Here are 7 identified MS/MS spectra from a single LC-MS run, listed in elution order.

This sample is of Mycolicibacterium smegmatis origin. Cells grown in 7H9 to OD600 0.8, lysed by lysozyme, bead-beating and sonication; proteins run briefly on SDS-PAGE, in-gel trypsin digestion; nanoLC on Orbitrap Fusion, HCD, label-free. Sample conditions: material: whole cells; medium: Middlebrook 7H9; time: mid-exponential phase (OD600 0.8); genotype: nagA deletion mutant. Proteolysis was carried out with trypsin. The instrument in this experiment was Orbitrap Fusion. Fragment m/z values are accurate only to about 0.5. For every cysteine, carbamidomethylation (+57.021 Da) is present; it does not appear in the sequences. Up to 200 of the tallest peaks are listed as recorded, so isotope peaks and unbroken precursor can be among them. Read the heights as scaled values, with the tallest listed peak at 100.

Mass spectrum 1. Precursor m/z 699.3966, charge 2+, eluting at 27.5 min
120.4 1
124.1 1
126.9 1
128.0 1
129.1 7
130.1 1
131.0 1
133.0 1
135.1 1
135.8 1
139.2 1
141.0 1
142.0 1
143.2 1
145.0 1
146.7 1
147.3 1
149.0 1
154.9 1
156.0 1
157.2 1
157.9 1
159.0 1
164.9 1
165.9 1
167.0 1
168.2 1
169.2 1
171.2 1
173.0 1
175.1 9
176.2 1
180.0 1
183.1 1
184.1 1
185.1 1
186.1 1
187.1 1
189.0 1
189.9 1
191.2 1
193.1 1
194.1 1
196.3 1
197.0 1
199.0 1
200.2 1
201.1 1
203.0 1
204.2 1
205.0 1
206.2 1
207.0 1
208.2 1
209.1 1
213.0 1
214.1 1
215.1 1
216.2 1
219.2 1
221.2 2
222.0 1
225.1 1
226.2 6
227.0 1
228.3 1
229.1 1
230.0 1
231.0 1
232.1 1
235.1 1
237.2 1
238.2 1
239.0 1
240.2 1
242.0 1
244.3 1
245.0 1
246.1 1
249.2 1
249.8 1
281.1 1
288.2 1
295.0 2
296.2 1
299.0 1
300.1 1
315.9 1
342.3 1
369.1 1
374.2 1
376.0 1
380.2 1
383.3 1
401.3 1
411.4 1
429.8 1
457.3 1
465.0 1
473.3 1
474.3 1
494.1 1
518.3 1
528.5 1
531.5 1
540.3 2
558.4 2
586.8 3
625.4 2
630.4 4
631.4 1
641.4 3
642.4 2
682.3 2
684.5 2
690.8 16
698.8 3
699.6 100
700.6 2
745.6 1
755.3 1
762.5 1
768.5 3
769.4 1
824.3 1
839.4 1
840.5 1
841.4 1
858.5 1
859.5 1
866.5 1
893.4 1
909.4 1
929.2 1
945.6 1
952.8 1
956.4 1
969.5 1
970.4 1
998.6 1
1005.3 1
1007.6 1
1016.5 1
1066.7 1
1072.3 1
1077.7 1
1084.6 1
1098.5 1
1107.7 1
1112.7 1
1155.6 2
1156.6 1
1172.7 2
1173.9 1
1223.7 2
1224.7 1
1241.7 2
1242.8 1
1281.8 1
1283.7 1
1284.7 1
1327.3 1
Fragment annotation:
175.1 → y1+
209.1 → b2-NH3+
226.2 → b2+
383.3 → a4+
401.3 → y3-NH3+
411.4 → b4+
531.5 → y4+
540.3 → b5+
558.4 → y9++
586.8 → y10++
625.4 → a6+
630.4 → y5+
631.4 → y5+ isotope
690.8 → p-H2O++
745.6 → y6+
768.5 → b7+
769.4 → b7+ isotope
840.5 → y7-H2O+
858.5 → y7+
859.5 → y7+ isotope
969.5 → y8-H2O+
1155.6 → y10-NH3+
1156.6 → y10-NH3+ isotope
1172.7 → y10+
1173.9 → y10+ isotope
1223.7 → b11+
1224.7 → b11+ isotope
Proposed sequence: PKGQELDVLSRR - 99%
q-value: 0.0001 | Neutral mass: 1396.779 Da | Residues the ladder does not order: P1-K2, L9-R11

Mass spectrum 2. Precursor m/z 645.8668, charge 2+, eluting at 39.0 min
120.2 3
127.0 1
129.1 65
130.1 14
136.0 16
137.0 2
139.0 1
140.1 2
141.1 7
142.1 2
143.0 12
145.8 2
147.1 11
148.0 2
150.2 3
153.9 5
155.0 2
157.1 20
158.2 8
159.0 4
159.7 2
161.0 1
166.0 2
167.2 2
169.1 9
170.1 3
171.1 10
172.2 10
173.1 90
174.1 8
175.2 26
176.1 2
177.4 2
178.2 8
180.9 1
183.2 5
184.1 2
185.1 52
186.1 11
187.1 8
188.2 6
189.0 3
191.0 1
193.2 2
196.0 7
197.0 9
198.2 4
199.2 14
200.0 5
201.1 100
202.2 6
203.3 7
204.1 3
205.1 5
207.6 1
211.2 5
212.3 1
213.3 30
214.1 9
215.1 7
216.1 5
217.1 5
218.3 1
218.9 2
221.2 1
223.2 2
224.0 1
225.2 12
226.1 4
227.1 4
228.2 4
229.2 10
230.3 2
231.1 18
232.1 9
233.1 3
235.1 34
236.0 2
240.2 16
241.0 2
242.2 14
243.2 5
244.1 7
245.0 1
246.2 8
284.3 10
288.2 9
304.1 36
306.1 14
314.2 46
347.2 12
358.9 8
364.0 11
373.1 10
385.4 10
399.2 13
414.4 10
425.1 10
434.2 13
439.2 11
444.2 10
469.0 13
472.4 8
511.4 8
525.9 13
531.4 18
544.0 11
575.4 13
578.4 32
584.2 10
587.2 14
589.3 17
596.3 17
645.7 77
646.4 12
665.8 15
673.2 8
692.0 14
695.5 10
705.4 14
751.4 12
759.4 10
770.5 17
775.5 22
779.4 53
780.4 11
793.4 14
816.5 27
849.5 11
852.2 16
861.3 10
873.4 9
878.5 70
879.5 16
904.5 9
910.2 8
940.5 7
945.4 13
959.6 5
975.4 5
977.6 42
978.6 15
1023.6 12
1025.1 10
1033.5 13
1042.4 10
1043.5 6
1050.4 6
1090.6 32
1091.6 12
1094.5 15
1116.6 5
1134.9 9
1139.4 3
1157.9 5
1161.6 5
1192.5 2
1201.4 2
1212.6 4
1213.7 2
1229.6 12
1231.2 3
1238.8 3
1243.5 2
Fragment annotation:
129.1 → y1-H2O+
147.1 → y1+
173.1 → a2+
183.2 → b2-H2O+
201.1 → b2+
242.2 → y2-H2O+
314.2 → b3+
347.2 → y3+
385.4 → a4+
434.2 → y4+
578.4 → y6+
695.5 → b7-H2O+
770.5 → b8+
779.4 → y8+
780.4 → y8+ isotope
878.5 → y9+
879.5 → y9+ isotope
959.6 → y10-H2O+
977.6 → y10+
978.6 → y10+ isotope
1090.6 → y11+
1091.6 → y11+ isotope
Proposed sequence: TVLVVNSGSSSLK - 99%
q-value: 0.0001 | Neutral mass: 1289.719 Da | Residues the ladder does not order: T1-V2, N6-S7, S11-L12

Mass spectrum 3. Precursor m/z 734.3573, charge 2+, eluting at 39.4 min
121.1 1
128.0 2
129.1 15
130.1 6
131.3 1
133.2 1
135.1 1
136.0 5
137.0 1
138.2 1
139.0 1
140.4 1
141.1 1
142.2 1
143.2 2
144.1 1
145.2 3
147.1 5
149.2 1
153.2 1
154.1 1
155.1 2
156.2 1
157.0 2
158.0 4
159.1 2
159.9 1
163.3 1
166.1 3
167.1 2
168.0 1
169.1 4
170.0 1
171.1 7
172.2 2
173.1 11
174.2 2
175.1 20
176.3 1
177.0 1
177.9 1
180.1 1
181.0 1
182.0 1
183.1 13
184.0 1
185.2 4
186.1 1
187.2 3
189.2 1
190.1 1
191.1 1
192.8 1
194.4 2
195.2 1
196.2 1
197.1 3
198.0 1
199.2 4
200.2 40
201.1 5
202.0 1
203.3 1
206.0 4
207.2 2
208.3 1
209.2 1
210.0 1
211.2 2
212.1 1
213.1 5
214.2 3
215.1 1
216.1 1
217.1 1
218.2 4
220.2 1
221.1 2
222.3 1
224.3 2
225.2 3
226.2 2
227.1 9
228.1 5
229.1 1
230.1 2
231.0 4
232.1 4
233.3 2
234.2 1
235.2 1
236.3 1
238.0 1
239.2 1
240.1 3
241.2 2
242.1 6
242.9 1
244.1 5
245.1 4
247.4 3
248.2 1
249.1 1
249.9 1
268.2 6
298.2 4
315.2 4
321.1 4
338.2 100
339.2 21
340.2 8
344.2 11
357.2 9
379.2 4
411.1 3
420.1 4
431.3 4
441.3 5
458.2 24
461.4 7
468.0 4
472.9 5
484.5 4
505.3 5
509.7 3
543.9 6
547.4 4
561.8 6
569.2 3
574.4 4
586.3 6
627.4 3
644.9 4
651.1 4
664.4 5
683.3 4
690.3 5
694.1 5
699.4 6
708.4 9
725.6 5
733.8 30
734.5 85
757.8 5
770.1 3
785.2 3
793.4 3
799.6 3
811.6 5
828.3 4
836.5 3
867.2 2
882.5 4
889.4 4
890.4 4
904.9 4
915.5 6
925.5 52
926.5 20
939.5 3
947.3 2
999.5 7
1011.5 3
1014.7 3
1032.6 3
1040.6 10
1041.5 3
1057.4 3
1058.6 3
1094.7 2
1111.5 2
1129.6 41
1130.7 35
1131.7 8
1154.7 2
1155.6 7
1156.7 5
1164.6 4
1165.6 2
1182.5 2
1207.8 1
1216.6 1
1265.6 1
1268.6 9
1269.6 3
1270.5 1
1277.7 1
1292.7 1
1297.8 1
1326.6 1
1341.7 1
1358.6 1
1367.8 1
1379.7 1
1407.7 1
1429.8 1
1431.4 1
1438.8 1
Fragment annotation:
175.1 → y1+
183.1 → b2-NH3+
200.2 → b2+
344.2 → y3-NH3+
458.2 → y4+
586.3 → y5+
699.4 → y6+
882.5 → b8+
925.5 → y8+
926.5 → y8+ isotope
1040.6 → y9+
1041.5 → y9+ isotope
1155.6 → y10+
1156.7 → y10+ isotope
1164.6 → b11+
1165.6 → b11+ isotope
1268.6 → y11+
1269.6 → y11+ isotope
Proposed sequence: AQLDDPELQPGER - 99%
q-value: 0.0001 | Neutral mass: 1466.700 Da | Residues the ladder does not order: A1-Q2, P6-E7, P10-G11

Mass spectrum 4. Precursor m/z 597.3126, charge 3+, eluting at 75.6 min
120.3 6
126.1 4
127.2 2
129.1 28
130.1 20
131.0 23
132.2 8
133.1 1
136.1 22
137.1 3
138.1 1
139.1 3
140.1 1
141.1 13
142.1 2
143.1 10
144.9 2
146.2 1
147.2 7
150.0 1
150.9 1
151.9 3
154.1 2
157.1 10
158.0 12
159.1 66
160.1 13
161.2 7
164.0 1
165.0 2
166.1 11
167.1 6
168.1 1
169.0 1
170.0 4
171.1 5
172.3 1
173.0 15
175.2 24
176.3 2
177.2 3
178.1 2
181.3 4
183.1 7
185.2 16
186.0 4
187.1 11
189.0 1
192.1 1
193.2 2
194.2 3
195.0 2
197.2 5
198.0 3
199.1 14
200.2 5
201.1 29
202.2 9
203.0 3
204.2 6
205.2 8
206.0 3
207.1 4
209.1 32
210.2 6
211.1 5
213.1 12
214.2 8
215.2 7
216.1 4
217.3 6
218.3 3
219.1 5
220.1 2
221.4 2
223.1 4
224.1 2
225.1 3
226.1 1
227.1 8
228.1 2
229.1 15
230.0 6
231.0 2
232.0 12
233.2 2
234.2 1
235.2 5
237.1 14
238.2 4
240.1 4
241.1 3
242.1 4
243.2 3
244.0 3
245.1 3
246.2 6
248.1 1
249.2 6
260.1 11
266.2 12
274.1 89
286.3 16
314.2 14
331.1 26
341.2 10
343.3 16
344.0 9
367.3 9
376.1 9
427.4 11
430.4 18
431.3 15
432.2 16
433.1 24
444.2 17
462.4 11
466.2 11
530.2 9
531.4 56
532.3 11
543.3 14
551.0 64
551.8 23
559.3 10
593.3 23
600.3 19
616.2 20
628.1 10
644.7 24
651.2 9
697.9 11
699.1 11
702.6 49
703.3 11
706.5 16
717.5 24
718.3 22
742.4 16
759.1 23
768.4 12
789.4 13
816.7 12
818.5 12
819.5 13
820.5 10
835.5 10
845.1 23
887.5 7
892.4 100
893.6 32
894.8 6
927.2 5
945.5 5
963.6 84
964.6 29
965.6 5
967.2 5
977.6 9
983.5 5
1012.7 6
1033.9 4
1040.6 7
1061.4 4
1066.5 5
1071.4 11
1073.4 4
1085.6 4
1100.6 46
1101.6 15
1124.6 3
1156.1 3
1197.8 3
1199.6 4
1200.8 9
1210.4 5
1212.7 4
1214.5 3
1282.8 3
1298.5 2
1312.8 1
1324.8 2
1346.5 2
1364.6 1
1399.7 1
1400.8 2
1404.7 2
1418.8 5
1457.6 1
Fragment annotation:
131.0 → a2+
136.1 → immonium Y
157.1 → y1-H2O+
159.1 → b2+
166.1 → y3++
175.2 → y1+
232.0 → y2+
246.2 → a3+
274.1 → b3+
314.2 → y3-NH3+
331.1 → y3+
430.4 → y4+
444.2 → b5+
551.0 → y10++
593.3 → y5+
600.3 → y11++
702.6 → y13++
706.5 → y6+
759.1 → y14++
816.7 → y15++
835.5 → y7+
845.1 → y16++
892.4 → y8+
893.6 → y8+ isotope
963.6 → y9+
964.6 → y9+ isotope
1066.5 → b11-H2O+
1100.6 → y10+
1101.6 → y10+ isotope
1199.6 → y11+
Proposed sequence: TGDLGFVHAGELYVVGR - 99%
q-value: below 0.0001 | Neutral mass: 1788.916 Da | Residues the ladder does not order: none

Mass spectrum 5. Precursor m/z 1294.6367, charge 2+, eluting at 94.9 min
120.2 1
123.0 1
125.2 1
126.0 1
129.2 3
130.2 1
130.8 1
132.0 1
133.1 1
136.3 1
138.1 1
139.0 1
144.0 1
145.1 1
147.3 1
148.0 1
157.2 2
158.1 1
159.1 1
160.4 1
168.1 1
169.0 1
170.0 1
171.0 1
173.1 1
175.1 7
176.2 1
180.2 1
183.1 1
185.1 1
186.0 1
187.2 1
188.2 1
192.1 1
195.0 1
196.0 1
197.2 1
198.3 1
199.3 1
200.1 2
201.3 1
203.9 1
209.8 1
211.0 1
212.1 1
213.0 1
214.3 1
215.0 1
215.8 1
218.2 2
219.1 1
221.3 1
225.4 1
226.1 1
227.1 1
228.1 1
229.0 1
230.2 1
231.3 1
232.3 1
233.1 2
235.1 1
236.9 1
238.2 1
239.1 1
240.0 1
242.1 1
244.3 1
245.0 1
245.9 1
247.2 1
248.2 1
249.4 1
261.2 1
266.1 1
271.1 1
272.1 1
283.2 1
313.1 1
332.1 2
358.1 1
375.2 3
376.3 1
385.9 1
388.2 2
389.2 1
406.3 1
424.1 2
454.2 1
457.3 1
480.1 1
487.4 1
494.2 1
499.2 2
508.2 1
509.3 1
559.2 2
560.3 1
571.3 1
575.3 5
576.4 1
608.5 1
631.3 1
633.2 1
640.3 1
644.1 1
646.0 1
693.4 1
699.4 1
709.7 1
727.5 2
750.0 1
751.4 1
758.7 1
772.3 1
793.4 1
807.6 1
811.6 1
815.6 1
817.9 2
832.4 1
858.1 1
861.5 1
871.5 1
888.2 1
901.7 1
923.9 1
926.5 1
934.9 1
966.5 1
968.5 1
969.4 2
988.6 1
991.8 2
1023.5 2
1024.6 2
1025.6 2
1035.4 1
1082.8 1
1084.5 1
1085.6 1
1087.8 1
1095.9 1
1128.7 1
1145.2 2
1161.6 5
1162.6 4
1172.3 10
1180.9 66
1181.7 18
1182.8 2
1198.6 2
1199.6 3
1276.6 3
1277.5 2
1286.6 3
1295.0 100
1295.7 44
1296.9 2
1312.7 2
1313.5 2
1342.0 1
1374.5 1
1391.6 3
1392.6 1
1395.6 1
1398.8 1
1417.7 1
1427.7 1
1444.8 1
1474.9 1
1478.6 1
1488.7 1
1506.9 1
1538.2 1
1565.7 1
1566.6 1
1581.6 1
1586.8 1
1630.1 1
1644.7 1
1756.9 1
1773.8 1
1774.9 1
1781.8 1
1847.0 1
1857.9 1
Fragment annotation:
157.2 → y1-H2O+
175.1 → y1+
375.2 → y3+
575.3 → y5+
576.4 → y5+ isotope
631.3 → a6+
871.5 → y8-NH3+
969.4 → b9+
1145.2 → y21++
1161.6 → y11+
1162.6 → y11+ isotope
1180.9 → y22++
1276.6 → y12+
1277.5 → y12+ isotope
1312.7 → b12+
1391.6 → y13+
1392.6 → y13+ isotope
Proposed sequence: IDAPYVRPGLDDDAMAALEAESLR - 99%
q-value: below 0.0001 | Neutral mass: 2587.259 Da | Residues the ladder does not order: I1-D2, P4-G9, L10-D11, A14-E19, A20-E21, S22-L23

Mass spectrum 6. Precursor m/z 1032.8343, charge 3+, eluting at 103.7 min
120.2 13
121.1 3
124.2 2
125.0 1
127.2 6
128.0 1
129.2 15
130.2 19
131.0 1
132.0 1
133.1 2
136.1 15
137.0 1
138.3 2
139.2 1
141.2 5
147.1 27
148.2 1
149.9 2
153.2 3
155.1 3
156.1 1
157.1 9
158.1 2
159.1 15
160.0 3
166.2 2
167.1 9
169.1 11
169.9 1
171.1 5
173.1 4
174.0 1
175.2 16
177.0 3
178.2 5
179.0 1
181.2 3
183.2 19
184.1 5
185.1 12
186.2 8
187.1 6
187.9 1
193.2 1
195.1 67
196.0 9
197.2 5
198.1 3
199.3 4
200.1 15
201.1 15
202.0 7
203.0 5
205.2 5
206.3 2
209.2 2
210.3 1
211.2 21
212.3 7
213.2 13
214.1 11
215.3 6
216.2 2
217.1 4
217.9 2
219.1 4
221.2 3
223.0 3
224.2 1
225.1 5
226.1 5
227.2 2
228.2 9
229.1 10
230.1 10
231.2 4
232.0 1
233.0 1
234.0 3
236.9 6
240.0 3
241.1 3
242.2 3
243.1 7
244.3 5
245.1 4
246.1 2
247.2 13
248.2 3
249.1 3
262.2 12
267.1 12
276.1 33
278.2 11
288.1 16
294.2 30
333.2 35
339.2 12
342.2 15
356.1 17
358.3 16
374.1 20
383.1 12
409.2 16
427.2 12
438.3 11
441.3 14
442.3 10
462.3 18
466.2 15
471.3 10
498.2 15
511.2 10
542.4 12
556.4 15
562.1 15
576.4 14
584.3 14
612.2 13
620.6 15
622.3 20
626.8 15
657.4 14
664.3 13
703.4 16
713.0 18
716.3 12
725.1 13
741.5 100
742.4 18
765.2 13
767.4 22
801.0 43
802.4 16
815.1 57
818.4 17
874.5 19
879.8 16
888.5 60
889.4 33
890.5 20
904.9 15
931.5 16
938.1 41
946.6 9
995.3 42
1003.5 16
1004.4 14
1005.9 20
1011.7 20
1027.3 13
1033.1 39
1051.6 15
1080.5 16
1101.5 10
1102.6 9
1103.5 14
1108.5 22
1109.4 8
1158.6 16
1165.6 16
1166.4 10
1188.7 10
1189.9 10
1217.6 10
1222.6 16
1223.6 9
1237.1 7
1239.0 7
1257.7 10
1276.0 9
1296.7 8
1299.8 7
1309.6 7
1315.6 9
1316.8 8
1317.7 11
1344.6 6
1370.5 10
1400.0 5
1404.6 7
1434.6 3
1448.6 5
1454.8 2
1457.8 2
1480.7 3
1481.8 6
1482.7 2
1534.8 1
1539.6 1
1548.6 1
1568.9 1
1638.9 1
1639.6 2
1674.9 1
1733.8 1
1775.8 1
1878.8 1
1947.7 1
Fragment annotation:
120.2 → immonium F
130.2 → y1-NH3+
147.1 → y1+
159.1 → immonium W
167.1 → a2+ or y2++
177.0 → b2-H2O+
195.1 → b2+
221.2 → b4++
276.1 → b3-H2O+
294.2 → b3+
333.2 → y2+
441.3 → b4+
462.3 → y3+
498.2 → y8++
542.4 → b5+
576.4 → b11++
626.8 → b12++
657.4 → b6+
741.5 → b14++
767.4 → y6+
815.1 → b15++
888.5 → b16++
938.1 → b17++
995.3 → b18++
1051.6 → b19++
1108.5 → y9+
1109.4 → y9+ isotope
1165.6 → b21++
1222.6 → y10+
1223.6 → y10+ isotope
1481.8 → b14+
1482.7 → b14+ isotope
Proposed sequence: HGVFTDRPGALTNDFFVNLLDM[+15.9949]GTEWK - 99%
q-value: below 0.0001 | Neutral mass: 3095.481 Da | Residues the ladder does not order: H1-G2, R7-L11, N13-D14, L20-D21, M22-T24

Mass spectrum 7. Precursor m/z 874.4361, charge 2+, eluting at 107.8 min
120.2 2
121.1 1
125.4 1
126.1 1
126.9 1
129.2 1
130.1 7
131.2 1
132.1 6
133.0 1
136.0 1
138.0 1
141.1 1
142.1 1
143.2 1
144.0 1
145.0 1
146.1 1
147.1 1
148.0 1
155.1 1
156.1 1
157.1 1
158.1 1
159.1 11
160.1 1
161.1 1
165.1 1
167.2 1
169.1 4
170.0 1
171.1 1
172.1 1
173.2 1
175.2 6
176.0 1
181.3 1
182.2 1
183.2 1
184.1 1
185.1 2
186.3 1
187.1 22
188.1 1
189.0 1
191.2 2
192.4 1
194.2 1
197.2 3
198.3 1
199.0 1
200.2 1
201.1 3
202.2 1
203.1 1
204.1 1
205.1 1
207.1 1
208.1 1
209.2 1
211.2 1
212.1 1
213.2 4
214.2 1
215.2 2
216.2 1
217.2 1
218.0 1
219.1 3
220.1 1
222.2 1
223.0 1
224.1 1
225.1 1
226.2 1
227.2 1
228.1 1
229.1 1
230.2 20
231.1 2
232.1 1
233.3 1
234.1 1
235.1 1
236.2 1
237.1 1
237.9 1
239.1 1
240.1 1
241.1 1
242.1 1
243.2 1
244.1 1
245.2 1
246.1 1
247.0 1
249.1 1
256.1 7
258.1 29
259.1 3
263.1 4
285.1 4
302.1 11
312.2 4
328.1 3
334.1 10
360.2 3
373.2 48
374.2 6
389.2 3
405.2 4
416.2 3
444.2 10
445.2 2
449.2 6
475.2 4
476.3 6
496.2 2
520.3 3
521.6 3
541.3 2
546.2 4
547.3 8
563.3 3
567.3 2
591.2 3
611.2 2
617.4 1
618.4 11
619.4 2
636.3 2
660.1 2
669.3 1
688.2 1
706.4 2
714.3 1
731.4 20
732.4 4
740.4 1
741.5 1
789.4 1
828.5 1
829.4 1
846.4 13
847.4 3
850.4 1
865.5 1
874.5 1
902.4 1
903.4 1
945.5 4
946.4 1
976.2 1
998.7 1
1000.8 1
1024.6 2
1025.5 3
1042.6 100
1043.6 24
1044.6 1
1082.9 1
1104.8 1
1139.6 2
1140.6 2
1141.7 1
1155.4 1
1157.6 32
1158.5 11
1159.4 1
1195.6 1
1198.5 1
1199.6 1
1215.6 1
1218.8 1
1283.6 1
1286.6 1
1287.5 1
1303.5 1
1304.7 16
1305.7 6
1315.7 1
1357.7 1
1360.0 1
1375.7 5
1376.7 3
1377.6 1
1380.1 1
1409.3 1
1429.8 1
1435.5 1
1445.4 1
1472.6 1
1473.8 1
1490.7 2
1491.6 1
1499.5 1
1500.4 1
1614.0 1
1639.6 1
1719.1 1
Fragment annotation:
120.2 → immonium F
159.1 → immonium W
175.2 → y1+
230.2 → a2+
258.1 → b2+
373.2 → b3+
374.2 → b3+ isotope
389.2 → y3+
416.2 → a4+
444.2 → b4+
445.2 → b4+ isotope
476.3 → y4+
547.3 → y5+
563.3 → a5+
591.2 → b5+
618.4 → y6+
619.4 → y6+ isotope
731.4 → y7+
732.4 → y7+ isotope
846.4 → y8+
847.4 → y8+ isotope
945.5 → y9+
946.4 → y9+ isotope
1024.6 → y10-H2O+
1025.5 → y10-NH3+
1042.6 → y10+
1043.6 → y10+ isotope
1140.6 → y11-NH3+
1141.7 → y11-NH3+ isotope
1157.6 → y11+
1158.5 → y11+ isotope
1304.7 → y12+
1305.7 → y12+ isotope
1375.7 → y13+
1376.7 → y13+ isotope
Proposed sequence: AWDAFDPVDLAASLTR - 99%
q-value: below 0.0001 | Neutral mass: 1746.858 Da | Residues the ladder does not order: A1-W2, L14-T15